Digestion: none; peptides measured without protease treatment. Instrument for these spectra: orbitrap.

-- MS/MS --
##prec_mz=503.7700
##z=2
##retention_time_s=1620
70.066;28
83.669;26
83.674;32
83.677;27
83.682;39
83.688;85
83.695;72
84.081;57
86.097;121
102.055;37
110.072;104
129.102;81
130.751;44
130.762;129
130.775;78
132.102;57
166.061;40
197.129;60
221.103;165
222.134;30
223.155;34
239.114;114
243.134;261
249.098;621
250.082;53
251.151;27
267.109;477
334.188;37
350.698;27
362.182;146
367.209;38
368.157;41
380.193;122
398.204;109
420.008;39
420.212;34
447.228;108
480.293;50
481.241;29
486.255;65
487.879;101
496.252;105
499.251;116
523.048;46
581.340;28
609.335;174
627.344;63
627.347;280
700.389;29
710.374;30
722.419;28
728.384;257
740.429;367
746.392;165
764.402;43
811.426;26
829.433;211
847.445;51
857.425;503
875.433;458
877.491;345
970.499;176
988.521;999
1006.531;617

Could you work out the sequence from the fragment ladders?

Precursor neutral mass is 1005.525 Da (m/z 503.7700, charge state 2+).

From a start of water plus a proton (19.018), the y ions read from the C-terminal end:
y1 132.102: +113.084 = L/I
y3 398.204: +266.102 = a gap that could be E + H
y4 499.251: +101.047 = T
y5 627.347: +128.096 = K
y6 740.429: +113.082 = L/I
y7 877.491: +137.062 = H
Last y -> MH+ (whole peptide): 129.04 = E

From a start of one proton (1.007), the b ions read from the N-terminal end:
b2 267.109: +266.102 = a gap that could be E + H
b3 380.193: +113.084 = L/I
b5 609.335: +229.142 = a gap that could be K + T
b6 746.392: +137.057 = H
b7 875.433: +129.041 = E
Going from the last b ion to the whole peptide (MH+ minus water): 113.09 = L/I

EHIKTHEL, calculated mass 1005.524 Da, is the peptide that was matched. Note that the steps do not separate L from I.

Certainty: confident, 99%
Peak annotations: 84.081 (imm. K-NH3) | 86.097 (imm. L/I) | 102.055 (a1) | 110.072 (imm. H) | 132.102 (y1) | 223.155 (internal-HI-CO) | 239.114 (a2) | 243.134 (y2-H2O) | 249.098 (b2-H2O) | 251.151 (internal-HI) | 267.109 (b2) | 362.182 (b3-H2O) | 367.209 (internal-KTH) | 368.157 (internal-THE) | 380.193 (b3) | 398.204 (y3) | 480.293 (internal-HIKT) | 481.241 (y4-H2O) | 496.252 (internal-KTHE) | 499.251 (y4) | 581.340 (a5) | 609.335 (b5) | 627.347 (y5) | 722.419 (y6-H2O) | 728.384 (b6-H2O) | 740.429 (y6) | 746.392 (b6) | 847.445 (a7) | 857.425 (b7-H2O) | 875.433 (b7) | 877.491 (y7) | 1006.531 (prec)